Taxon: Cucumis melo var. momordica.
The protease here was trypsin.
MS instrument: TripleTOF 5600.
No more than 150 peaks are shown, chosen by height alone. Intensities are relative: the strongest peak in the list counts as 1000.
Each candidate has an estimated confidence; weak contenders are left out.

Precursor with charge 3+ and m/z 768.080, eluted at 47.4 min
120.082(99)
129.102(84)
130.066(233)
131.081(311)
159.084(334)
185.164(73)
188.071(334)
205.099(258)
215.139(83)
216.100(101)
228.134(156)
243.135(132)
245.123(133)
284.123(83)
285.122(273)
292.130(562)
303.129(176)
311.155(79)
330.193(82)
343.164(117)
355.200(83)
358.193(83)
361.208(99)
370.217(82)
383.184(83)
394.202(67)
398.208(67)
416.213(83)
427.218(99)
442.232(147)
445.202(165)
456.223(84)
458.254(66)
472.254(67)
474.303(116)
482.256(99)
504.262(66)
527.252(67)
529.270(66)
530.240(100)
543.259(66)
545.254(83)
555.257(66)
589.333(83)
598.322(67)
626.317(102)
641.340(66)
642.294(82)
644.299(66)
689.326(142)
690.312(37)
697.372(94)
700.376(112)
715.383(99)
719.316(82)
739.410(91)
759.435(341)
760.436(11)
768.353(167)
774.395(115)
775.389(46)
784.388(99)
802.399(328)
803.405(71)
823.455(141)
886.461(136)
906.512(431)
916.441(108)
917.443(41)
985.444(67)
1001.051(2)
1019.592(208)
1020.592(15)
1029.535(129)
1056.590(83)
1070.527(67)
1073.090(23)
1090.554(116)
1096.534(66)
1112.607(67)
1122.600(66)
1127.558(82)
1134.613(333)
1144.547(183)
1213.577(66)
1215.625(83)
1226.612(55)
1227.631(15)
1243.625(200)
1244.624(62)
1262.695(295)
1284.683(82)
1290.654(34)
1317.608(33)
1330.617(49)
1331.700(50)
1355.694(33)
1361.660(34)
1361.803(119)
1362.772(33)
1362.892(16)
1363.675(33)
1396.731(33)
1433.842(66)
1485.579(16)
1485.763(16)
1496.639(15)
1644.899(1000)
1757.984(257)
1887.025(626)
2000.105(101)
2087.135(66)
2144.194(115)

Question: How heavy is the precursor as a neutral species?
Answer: (m/z − 1.00728) × 3 = 2301.218 Da.

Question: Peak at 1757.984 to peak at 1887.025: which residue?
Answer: Subtraction gives 129.041, which matches the residue mass of glutamate (E) (129.043).

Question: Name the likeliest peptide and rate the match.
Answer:
  SAGSIEIPDAVKDLFGIDLVSR	0.99

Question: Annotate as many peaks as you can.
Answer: imm F (120.082), a2 (131.081), int FG (205.099), int IE-CO (215.139), b3 (216.100), int IE (243.135), y2-NH3 (245.123), int PDA (284.123), b4-H2O (285.122), b4 (303.129), b5-H2O (398.208), b5 (416.213), y4 (474.303), b6-H2O (527.252), b6 (545.254), y5 (589.333), int PDAVKD (626.317), y7 (759.435), y7 iso1 (760.436), y8 (906.512), y9 (1019.592), y9 iso1 (1020.592), y10 (1134.613), y11 (1262.695), b14 (1396.731), y15 (1644.899), y16 (1757.984), y17 (1887.025), y18 (2000.105), y19 (2087.135), y20 (2144.194)

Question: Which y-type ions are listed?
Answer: y4, y5, y7, y8, y9, y10, y11, y15, y16, y17, y18, y19 and y20.

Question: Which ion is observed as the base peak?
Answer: The ion at m/z 1644.899 is y15, corresponding to the last 15 residues (PDAVKDLFGIDLVSR), charge 1+.

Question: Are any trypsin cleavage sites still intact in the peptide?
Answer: Uncut after K12; total 1.